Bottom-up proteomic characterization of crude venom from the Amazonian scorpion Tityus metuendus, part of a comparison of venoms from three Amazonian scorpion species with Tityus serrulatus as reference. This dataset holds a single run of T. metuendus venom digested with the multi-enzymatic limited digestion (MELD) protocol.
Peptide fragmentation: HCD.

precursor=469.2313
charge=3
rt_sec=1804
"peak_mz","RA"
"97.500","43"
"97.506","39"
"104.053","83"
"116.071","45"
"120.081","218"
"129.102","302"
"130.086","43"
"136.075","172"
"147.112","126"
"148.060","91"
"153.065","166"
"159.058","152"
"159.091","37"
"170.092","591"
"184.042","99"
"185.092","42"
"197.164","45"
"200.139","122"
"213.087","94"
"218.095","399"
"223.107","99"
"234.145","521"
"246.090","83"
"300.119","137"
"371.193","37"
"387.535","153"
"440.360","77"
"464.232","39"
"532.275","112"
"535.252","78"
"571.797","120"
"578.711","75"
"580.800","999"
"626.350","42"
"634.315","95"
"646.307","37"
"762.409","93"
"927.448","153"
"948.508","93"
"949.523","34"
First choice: NMPDSVKVWDSK
Assignment confidence: high
Modified residues: none | Elemental formula: C61H96N16O20S | Calculated mass: 1404.6708 Da | Cleavages seen: 8 of 11 | Precursor neutral mass: 1404.672 Da
Peaks accounted for: 104.053 (imm(M)), 129.102 (y(1)-18), 130.086 (y(1)-17), 147.112 (y(1)), 159.091 (imm(W)), 185.092 (internal PD-28), 213.087 (internal PD), 218.095 (a(2)), 234.145 (y(2)), 246.090 (b(2)), 300.119 (internal PDS), 387.535 (y(10)(3+)), 532.275 (y(9)(2+)), 535.252 (y(4)), 571.797 (y(10)-18(2+)), 580.800 (y(10)(2+)), 626.350 (internal PDSVKV), 634.315 (y(5)), 762.409 (y(6)), 948.508 (y(8))